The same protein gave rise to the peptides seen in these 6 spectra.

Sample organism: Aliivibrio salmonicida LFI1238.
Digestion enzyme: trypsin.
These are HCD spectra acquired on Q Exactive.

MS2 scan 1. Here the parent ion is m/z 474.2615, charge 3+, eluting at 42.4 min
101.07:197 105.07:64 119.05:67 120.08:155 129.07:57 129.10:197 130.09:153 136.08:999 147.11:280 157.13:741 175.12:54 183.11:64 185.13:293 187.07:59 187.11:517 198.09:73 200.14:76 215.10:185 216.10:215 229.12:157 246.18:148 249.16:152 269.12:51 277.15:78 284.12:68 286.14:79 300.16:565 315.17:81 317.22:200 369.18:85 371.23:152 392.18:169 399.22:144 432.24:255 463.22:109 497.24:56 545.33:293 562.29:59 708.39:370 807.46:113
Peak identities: y1+ at 147.11, y2+ at 246.18, y3+ at 317.22, y4+ at 432.24, y5+ at 545.33, y6+ at 708.39, y7+ at 807.46, b2+ at 185.13, b3+ at 300.16, b4+ at 399.22, y1-H2O+ at 129.10, y1-NH3+ at 130.09, a2+ at 157.13, a4+ at 371.23, internal DA at 187.07, internal VS at 187.11, internal SQ-H2O at 198.09, internal DV at 215.10, internal SQ at 216.10, internal LD at 229.12, internal YL-CO at 249.16, internal YL at 277.15, internal DAV at 286.14, internal VSQ at 315.17, internal YLD at 392.18, internal YLDA at 463.22, imm. Q at 101.07, imm. Y at 136.08
Match: ALDVSQVYLDAVK (very high)

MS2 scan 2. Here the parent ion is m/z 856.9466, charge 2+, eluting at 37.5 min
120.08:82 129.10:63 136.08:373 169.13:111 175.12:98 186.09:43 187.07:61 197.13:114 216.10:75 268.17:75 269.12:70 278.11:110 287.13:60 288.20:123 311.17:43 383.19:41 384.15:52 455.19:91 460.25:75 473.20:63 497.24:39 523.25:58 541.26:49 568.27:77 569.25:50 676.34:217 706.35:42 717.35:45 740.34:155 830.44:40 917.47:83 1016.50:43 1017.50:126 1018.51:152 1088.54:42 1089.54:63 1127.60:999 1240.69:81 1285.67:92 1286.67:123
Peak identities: y1+ at 175.12, y4+ at 460.25, y6+ at 717.35, y7+ at 830.44, y8+ at 917.47, y10+ at 1127.60, y11+ at 1240.69, b2+ at 187.07, b5+ at 473.20, y2-NH3+ at 287.13, b5-H2O+ at 455.19, b6-H2O+ at 568.27, b6-NH3+ at 569.25, internal AN at 186.09, internal NT at 216.10
Match: ADANTLPLSLQEGVER (very high)

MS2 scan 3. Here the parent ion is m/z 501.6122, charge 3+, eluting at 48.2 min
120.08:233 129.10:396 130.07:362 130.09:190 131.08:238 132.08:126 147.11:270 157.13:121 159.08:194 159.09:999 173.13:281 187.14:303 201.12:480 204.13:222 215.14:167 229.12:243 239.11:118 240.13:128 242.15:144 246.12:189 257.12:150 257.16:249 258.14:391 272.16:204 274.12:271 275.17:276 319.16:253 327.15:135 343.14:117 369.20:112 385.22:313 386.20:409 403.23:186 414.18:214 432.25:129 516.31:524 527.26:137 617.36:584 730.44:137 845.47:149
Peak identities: y1+ at 147.11, y2+ at 275.17, y3+ at 403.23, y4+ at 516.31, y5+ at 617.36, y6+ at 730.44, y7+ at 845.47, b2+ at 201.12, y1-H2O+ at 129.10, y1-NH3+ at 130.09, y2-H2O+ at 257.16, y2-NH3+ at 258.14, y3-H2O+ at 385.22, y3-NH3+ at 386.20, b5-H2O+ at 527.26, a2+ at 173.13, internal SA-CO at 131.08, internal SA at 159.08, internal LT-CO at 187.14, internal LT at 215.14, internal LD at 229.12, internal LQ at 242.15, internal SW-CO at 246.12, internal QQ at 257.12, internal SAL at 272.16, internal SW at 274.12, imm. W at 159.09
Match: LSWSALDLTLQQK (very high)

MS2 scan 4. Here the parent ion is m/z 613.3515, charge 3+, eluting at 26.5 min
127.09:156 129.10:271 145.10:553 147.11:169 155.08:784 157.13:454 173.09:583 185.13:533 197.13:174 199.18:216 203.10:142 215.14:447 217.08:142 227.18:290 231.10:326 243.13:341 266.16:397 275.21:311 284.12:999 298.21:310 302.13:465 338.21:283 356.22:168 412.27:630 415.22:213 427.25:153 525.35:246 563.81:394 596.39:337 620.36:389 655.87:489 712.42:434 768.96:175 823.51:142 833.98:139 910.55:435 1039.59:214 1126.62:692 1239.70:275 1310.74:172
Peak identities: y1+ at 147.11, y2+ at 275.21, y3+ at 412.27, y4+ at 525.35, y5+ at 596.39, y7+ at 823.51, y8+ at 910.55, y9+ at 1039.59, y10+ at 1126.62, y10++ at 563.81, y11+ at 1239.70, y11++ at 620.36, y12+ at 1310.74, y12++ at 655.87, y14++ at 768.96, b2+ at 173.09, b3+ at 302.13, b4+ at 415.22, y1-H2O+ at 129.10, b2-H2O+ at 155.08, b3-H2O+ at 284.12, a2+ at 145.10, internal LA-CO at 157.13, internal LA at 185.13, internal IL-CO at 199.18, internal TE-CO at 203.10, internal EI-CO at 215.14, internal SE at 217.08, internal IL at 227.18, internal TE at 231.10, internal EI at 243.13, internal HK at 266.16, internal ILA at 298.21, internal EIL-H2O at 338.21, internal EIL at 356.22, internal EILA at 427.25
Match: ATEILALSESNLAIHKK (very high)

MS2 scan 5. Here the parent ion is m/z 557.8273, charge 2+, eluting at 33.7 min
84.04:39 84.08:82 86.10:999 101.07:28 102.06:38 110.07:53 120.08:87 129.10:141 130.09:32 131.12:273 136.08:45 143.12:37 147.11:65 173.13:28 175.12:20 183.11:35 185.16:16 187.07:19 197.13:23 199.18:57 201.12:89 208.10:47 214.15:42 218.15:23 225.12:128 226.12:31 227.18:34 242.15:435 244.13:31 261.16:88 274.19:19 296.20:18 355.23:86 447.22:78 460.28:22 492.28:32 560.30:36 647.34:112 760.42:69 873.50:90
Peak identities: y1+ at 147.11, y2+ at 261.16, y4+ at 447.22, y5+ at 560.30, y6+ at 647.34, y7+ at 760.42, y8+ at 873.50, b2+ at 242.15, b3+ at 355.23, y1-H2O+ at 129.10, y1-NH3+ at 130.09, y2-NH3+ at 244.13, y9-H2O++ at 492.28, b2-NH3+ at 225.12, a2+ at 214.15, internal IS-CO at 173.13, internal IS-H2O at 183.11, internal GE at 187.07, internal LI-CO at 199.18, internal IS at 201.12, internal LI at 227.18, imm. E-H2O at 84.04, imm. K-NH3 at 84.08, imm. L/I at 86.10, imm. Q at 101.07, imm. E at 102.06
Match: LQLISLGENK (very high)

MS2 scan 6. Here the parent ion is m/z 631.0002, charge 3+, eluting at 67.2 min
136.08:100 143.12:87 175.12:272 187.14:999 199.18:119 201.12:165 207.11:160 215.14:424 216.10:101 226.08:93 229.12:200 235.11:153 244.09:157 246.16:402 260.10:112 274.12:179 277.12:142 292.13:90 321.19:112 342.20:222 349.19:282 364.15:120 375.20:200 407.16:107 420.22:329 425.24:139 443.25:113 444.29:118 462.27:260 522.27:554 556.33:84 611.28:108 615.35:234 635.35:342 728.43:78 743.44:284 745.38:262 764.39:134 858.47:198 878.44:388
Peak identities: y1+ at 175.12, y2+ at 246.16, y3+ at 375.20, y4+ at 522.27, y5+ at 635.35, y6+ at 764.39, y7+ at 878.44, b2+ at 215.14, b4+ at 443.25, b5+ at 556.33, b4-H2O+ at 425.24, a2+ at 187.14, internal LD-CO at 201.12, internal NT at 216.10, internal EN-H2O at 226.08, internal LD at 229.12, internal EN at 244.09, internal FE at 277.12, internal LLD at 342.20
Match: TLLDLLNTENELFEAR (very high)

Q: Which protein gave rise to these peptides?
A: Outer membrane efflux protein (VSAL_II0019, B6EQ11).

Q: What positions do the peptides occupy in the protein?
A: LQLISLGENK (121-130), ALDVSQVYLDAVK (131-143), ATEILALSESNLAIHKK (144-160), ADANTLPLSLQEGVER (223-238), LSWSALDLTLQQK (340-352), TLLDLLNTENELFEAR (379-394).

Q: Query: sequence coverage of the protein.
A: 19% of the protein: 85 of 440 residues.